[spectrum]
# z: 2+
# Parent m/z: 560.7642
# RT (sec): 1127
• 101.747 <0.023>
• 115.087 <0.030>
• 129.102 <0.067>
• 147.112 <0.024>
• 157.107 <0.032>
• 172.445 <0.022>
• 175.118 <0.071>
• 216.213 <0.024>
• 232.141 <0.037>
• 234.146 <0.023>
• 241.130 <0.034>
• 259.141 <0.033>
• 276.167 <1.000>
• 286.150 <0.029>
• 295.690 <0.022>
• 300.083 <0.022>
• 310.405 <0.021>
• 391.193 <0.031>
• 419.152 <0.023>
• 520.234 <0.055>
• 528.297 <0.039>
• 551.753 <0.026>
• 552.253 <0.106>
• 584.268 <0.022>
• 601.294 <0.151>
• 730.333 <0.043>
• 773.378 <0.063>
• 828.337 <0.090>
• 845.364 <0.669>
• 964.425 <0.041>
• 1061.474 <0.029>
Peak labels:
| m/z | ion |
|---|---|
| 175.118 | y1 |
| 276.167 | y2 |
| 391.193 | y3 |
| 520.234 | y4 |
| 964.425 | y8 |
| 286.150 | b2 |
| 601.294 | b5 |
| 730.333 | b6 |
| 845.364 | b7 |
| 157.107 | y1-H2O |
| 259.141 | y2-NH3 |
| 584.268 | b5-NH3 |
| 828.337 | b7-NH3 |
| 551.753 | p-H2O++ |
| 552.253 | p-NH3++ |
Likeliest peptide: REVTDEDTR
P(correct): 99%
Modified residues: none | Formula: C43H73N15O20 | Calculated mass: 1119.5156 Da | Precursor error: -1.6 ppm | Share of listed intensity explained: 83% | Neutral mass: 1119.514 Da | Residues the ladder does not order: V3-D5

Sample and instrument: Taxonomy: Mus musculus. Digested with trypsin.